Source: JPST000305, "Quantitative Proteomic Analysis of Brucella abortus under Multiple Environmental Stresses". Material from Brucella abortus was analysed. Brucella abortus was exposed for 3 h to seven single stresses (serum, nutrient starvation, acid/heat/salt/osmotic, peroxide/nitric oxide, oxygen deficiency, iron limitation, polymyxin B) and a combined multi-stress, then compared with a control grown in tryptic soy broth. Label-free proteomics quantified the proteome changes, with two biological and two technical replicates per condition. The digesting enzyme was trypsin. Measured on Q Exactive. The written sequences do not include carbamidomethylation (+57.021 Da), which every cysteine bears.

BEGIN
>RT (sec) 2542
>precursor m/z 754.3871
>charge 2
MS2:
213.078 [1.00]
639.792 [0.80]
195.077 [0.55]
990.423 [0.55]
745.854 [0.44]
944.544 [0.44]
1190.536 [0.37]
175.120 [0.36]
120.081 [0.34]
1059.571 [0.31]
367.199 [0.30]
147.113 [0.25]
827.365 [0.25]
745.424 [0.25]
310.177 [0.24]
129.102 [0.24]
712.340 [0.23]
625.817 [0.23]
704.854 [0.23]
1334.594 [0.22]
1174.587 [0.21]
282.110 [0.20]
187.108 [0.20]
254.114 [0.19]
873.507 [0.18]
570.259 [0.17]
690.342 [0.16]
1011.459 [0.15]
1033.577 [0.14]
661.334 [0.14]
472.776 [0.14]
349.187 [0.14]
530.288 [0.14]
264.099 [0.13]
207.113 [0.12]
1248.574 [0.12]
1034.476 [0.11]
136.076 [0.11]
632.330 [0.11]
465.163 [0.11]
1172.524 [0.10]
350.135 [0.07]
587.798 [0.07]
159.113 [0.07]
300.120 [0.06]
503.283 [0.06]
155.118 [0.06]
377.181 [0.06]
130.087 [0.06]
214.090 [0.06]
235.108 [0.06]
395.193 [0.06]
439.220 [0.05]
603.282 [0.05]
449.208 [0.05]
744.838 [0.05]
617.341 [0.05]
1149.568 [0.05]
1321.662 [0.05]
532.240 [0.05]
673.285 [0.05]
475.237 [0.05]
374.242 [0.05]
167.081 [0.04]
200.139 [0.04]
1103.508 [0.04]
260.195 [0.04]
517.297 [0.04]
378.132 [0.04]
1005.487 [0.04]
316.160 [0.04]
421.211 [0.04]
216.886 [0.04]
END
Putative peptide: VSFDN[Deamidated]AKLEENIK
Estimated confidence: 99%
Elemental formula: C66H106N16O24
Calculated mass: 1506.7566 Da
Precursor mass error: +2.0 ppm
Explained intensity: 31%
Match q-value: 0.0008
Taxon: Brucella abortus
Observed mass: 1506.760 Da
Residues whose order the peaks leave open: K7-L8
Peak labels:
  120.081 F immonium
  129.102 y1-18
  130.087 y1-17
  147.113 y1
  159.113 a2
  187.108 b2
  260.195 y2
  316.160 b3-18
  350.135 SFD internal
  374.242 y3
  378.132 FDN[Deamidated] internal
  421.211 a4
  449.208 b4
  465.163 SFDN[Deamidated] internal
  472.776 y8^2
  503.283 y4
  530.288 y9^2
  587.798 y10^2
  632.330 y5
  661.334 y11^2
  704.854 y12^2
  873.507 y7
  944.544 y8
  1005.487 b9
  1059.571 y9
  1174.587 y10
  1248.574 b11
  1321.662 y11